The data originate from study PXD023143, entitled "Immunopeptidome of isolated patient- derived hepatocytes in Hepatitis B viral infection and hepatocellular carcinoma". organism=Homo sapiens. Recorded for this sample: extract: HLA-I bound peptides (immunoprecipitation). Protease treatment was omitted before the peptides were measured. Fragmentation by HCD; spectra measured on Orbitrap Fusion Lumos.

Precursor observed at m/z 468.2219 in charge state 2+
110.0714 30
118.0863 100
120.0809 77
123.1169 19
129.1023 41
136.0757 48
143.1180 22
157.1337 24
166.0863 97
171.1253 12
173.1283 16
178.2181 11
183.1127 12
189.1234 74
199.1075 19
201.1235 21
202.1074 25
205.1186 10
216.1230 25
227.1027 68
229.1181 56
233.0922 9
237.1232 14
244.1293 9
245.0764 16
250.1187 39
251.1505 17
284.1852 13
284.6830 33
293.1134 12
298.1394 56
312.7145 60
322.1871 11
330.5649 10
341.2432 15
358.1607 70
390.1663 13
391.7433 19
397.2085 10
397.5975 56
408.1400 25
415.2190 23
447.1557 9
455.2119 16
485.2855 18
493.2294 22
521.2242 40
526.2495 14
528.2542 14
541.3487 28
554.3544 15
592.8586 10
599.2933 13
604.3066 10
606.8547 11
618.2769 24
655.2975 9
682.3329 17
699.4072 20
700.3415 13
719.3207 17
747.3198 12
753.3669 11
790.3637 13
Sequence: LDEYPEAV
Posterior probability: 0.99
Runners-up: none close
Elemental formula: C42H62N8O16 | Error: +0.9 ppm | Bond coverage: 6 of 7 | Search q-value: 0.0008 | Source protein: Hydroxysteroid dehydrogenase-like protein 2 (HSDL2, Q6YN16) | Species: Homo sapiens | Order taken from the database: L1-D2
Fragment assignments:
y1 118.0863
y2 189.1234
y4 415.2190
b2 229.1181
b3 358.1607
b4 521.2242
b5 618.2769
b6 747.3198
y4-H2O 397.2085
a2 201.1235
a4 493.2294
a6 719.3207
internal PEA 298.1394
internal EYP 390.1663
internal DEY 408.1400
imm. Y 136.0757